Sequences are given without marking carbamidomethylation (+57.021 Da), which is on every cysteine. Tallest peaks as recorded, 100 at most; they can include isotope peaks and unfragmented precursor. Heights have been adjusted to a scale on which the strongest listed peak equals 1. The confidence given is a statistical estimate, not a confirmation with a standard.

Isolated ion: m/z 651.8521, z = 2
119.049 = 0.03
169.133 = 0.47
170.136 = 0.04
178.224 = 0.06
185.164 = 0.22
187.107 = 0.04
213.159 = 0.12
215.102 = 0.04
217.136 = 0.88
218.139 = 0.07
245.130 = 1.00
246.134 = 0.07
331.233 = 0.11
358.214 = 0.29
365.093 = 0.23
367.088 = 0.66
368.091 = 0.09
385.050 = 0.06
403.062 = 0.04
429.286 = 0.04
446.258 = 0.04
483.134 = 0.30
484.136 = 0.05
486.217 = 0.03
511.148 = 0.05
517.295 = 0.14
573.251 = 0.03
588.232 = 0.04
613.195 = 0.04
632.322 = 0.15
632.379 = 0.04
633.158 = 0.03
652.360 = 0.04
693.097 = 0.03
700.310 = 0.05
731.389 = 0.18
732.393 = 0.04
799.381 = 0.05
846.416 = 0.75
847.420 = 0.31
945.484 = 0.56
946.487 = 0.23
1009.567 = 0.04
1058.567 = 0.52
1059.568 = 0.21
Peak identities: {"185.164": "internal LV-CO", "187.107": "internal VD-CO", "213.159": "internal LV", "215.102": "internal VD", "217.136": "a_2", "218.139": "a_2 isotope", "245.130": "b_2", "246.134": "b_2 isotope", "331.233": "y_3", "358.214": "b_3", "446.258": "y_4", "517.295": "y_5", "632.322": "y_6", "731.389": "y_7", "732.393": "y_7 isotope", "846.416": "y_8", "847.420": "y_8 isotope", "945.484": "y_9", "946.487": "y_9 isotope", "1058.567": "y_10", "1059.568": "y_10 isotope"}
What it could be:
- LMLVDVDADALK [0.99]
Modified residues: none | Formula: C57H99N13O19S | Theoretical neutral mass: 1301.6901 Da | Precursor error: -0.3 ppm | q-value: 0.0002 | From protein: Short-chain dehydrogenase/reductase SDR (MSMEI_4090, I7FPA9) | Species: Mycolicibacterium smegmatis | Neutral mass: 1301.690 Da

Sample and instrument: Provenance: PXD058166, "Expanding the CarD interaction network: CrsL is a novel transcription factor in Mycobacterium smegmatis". Organism(s): Mycolicibacterium smegmatis. Sample conditions: material: cells; genotype: CarD-FLAG; treatment: anhydrotetracycline induction; dose: 1 ng/mL anhydrotetracycline; time: stationary phase (24 h); medium: Middlebrook 7H9 with 0.2% glycerol and 0.05% Tween 80; extract: anti-FLAG immunoprecipitation eluate. Digestion enzyme: trypsin. Setup: Orbitrap Fusion Lumos, HCD.